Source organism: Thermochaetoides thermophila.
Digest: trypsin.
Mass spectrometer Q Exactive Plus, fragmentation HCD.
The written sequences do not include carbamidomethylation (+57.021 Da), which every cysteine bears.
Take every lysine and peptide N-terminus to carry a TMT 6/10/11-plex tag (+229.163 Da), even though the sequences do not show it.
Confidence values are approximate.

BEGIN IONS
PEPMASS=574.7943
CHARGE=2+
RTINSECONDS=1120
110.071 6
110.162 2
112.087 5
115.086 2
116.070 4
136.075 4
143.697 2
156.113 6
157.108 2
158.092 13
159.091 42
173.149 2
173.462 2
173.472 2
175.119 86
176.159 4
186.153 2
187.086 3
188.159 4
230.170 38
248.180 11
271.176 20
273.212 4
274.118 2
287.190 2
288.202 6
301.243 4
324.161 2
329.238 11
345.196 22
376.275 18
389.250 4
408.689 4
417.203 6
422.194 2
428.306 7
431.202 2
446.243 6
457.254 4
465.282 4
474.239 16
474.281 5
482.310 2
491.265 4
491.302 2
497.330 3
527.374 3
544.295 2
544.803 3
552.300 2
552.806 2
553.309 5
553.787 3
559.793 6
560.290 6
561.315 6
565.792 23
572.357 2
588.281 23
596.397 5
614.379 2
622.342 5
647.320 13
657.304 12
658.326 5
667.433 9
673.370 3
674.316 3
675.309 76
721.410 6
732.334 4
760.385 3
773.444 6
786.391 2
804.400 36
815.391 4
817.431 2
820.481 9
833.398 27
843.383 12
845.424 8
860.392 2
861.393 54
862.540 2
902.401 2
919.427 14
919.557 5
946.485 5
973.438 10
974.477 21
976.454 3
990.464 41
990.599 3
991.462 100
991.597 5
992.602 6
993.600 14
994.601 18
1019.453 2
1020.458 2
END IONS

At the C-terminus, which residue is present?
R = arginine.

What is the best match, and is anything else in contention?
DENSWLR
Assignment confidence: 90%
Other possibilities: none

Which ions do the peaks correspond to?
175.119 y1, 288.202 y2, 474.281 y3, 561.315 y4, 804.400 y6, 345.196 b1, 474.239 b2, 588.281 b3, 675.309 b4, 861.393 b5, 974.477 b6, 157.108 y1-H2O, 158.092 y1-NH3, 271.176 y2-NH3, 457.254 y3-NH3, 658.326 y5-NH3, 786.391 y6-H2O, 657.304 b4-H2O, 843.383 b5-H2O, 446.243 a2, 560.290 a3, 647.320 a4, 833.398 a5, 946.485 a6, 565.792 precursor-H2O^2, 274.118 int(SW), 112.087 imm. R-NH3, 159.091 imm. W, 230.170 cleaved tag

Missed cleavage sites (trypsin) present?
There are none.